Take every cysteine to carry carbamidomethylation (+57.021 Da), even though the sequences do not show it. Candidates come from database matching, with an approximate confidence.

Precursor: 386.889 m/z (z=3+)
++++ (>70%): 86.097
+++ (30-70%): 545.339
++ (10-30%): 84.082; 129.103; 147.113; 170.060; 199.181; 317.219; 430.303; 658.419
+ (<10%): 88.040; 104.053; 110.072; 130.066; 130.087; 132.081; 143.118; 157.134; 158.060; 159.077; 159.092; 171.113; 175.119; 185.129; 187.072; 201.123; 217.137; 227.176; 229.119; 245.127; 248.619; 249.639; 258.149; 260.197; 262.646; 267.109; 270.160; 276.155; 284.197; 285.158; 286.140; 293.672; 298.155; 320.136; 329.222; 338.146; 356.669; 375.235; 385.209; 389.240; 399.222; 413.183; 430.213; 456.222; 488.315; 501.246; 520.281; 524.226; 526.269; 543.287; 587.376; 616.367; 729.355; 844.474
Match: WKDIADIGLK 99%
Molecular formula: C54H87N13O15 | Calculated monoisotopic mass: 1157.6445 Da | Bond coverage: 7 of 9 | Source protein: Alanine racemase (dadX, A0A6L9JLZ7) | Protein's organism: Photorhabdus laumondii | Measured neutral mass: 1157.645 Da | Stretches of unproven order: W1-K2, A5-D6
Annotated peaks: imm(K-NH3) = 84.082; imm(L/I) = 86.097; imm(D) = 88.040; y1-H2O = 129.103; y1-NH3 = 130.087; internal IG-CO = 143.118; y1 = 147.113; internal IA-CO = 157.134; internal AD-CO = 159.077; imm(W) = 159.092; internal IG = 171.113; internal IA = 185.129; internal AD = 187.072; internal DI-CO = 201.123; internal DI = 229.119; y2 = 260.197; internal IGL = 284.197; internal DIG = 286.140; b2-NH3 = 298.155; y3 = 317.219; b6-NH3++ = 356.669; internal DIGL = 399.222; b3-NH3 = 413.183; b3 = 430.213; y4 = 430.303; b4-NH3 = 526.269; b4 = 543.287; y6 = 616.367; b6 = 729.355; y8 = 844.474

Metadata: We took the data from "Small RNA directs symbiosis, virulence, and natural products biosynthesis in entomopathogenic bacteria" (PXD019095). The sample was sourced from Photorhabdus laumondii. Digestion of the proteins employed trypsin. Instrument | Q Exactive.